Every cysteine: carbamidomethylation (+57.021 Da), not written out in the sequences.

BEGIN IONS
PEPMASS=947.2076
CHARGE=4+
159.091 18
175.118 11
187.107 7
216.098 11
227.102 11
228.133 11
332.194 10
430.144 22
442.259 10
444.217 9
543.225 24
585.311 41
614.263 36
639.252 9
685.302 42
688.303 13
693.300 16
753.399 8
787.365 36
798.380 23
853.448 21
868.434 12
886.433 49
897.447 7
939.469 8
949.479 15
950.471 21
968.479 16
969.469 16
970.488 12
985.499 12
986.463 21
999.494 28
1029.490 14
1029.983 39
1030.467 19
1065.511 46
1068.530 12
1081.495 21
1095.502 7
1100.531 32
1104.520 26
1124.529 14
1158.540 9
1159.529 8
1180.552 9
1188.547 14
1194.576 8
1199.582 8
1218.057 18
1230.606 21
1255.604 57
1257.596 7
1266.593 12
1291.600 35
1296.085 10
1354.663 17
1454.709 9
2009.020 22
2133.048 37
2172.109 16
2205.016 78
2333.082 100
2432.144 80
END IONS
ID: RWEIPASSAQEVVQFSASRPGFLTFWDQCTER (very likely, 90%)
Elemental formula: C169H249N47O51S
Theoretical neutral mass: 3784.8056 Da
Precursor error: -1.1 ppm
Intensity explained: 32%
Backbone bonds with an ion: 9 of 31
Residues the ladder does not order: R1-I4, P5-A6, S7-E11, S16-D27, Q28-E31
Interpreted peaks: 175.12 -> y1 +R, 693.30 -> y5, 1029.49 -> y17²⁺, 2205.02 -> y18 +F, 2333.08 -> y19 +Q, 2432.14 -> y20 +V, 585.31 -> b4, 753.40 -> b6 +PA, 1255.60 -> b11, 1354.66 -> b12 +V, 1158.54 -> y19-NH3²⁺, 1257.60 -> y21-NH3²⁺, 159.09 -> immonium W

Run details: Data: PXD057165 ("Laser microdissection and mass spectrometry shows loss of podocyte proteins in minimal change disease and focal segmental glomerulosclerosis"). Species sampled: Homo sapiens. Experimental condition: material: kidney glomeruli (laser-microdissected, FFPE biopsy); clinical group: membranous nephropathy. The protein sample was treated with trypsin for digestion. The instrument used was Q Exactive.